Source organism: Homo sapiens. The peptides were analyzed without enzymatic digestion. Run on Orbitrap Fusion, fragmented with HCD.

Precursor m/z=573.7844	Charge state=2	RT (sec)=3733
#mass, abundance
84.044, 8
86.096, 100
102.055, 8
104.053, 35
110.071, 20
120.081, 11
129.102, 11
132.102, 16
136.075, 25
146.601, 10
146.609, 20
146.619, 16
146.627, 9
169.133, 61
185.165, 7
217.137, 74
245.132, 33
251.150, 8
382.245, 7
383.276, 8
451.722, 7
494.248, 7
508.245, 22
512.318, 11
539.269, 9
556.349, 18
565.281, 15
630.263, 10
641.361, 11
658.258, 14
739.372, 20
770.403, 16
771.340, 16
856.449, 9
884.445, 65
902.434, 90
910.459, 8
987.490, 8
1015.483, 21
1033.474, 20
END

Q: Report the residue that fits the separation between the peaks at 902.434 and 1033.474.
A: Delta = 131.040; match: methionine (M) (residue mass 131.040).

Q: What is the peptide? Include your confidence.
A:
- IMYDQNHLL [probable, 85%]
- MLYQNDLHL [outside chance, 15%]
More than one peptide fits the precursor and some of the fragments.

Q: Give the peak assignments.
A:
imm(Q-NH3): 84.044
imm(L/I): 86.096
imm(M): 104.053
imm(H): 110.071
y1: 132.102
imm(Y): 136.075
a2: 217.137
b2: 245.132
int HL: 251.150
y3: 382.245
y7++: 451.722
y6: 739.372
y7: 902.434
y8: 1033.474
Probable co-eluting peptide: RLIEEENML, 2+, precursor 573.80. Ions: b3 383.276, b4 512.318, b5 641.361, b6 770.403, b7 884.445, b8 1015.483